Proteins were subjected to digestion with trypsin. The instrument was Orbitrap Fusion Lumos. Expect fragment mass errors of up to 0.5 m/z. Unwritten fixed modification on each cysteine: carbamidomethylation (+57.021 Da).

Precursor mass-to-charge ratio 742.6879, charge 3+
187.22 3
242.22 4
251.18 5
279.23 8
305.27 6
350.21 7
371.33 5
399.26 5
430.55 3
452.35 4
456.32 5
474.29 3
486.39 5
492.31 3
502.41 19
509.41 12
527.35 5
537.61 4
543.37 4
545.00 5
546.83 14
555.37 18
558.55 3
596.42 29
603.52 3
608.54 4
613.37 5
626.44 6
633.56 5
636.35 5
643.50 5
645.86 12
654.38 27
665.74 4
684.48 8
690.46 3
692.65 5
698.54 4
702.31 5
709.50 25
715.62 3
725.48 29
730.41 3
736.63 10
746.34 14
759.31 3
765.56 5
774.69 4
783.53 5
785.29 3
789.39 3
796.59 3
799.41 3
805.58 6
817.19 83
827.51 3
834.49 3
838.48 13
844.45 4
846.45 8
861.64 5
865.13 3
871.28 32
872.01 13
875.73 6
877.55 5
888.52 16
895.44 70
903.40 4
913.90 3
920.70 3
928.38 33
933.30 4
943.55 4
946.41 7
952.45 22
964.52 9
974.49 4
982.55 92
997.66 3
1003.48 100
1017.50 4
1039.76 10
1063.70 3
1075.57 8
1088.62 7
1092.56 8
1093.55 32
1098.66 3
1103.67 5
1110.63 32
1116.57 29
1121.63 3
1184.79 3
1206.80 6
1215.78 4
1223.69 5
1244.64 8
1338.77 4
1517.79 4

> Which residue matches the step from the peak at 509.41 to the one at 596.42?
For a gap of 87.01, the match is serine (S), with residue mass 87.03.

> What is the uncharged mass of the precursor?
That works out to 2225.042 Da: (m/z − 1.00728) × 3.

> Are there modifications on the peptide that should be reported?
No modification to report.

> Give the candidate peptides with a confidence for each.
{"TCHGVVAYDIQSGEISGFSAK": "99%"}

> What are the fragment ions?
1003.48  b9
982.55  y10
895.44  y9
1110.63  y11
1093.55  y11-NH3
725.48  b7
1116.57  b10
596.42  y6
654.38  b6
709.50  y7
952.45  b18-H2O++
502.41  b9++
555.37  b5
888.52  b8
546.83  y11-H2O++
838.48  y8
509.41  y5
964.52  y10-H2O
1092.56  y11-H2O
1244.64  b11
305.27  y3
626.44  a6
527.35  a5
1223.69  y12
371.33  a3
636.35  b6-H2O
456.32  b4
399.26  b3
452.35  y4
1517.79  b14
1338.77  y13

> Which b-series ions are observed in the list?
b3, b4, b5, b6, b7, b8, b9, b10, b11 and b14.

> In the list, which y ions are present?
y3, y4, y5, y6, y7, y8, y9, y10, y11, y12 and y13.

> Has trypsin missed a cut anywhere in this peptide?
Zero.

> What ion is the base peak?
The ion b9 accounts for m/z 1003.48: the first 9 residues (TCHGVVAYD), charge 1+.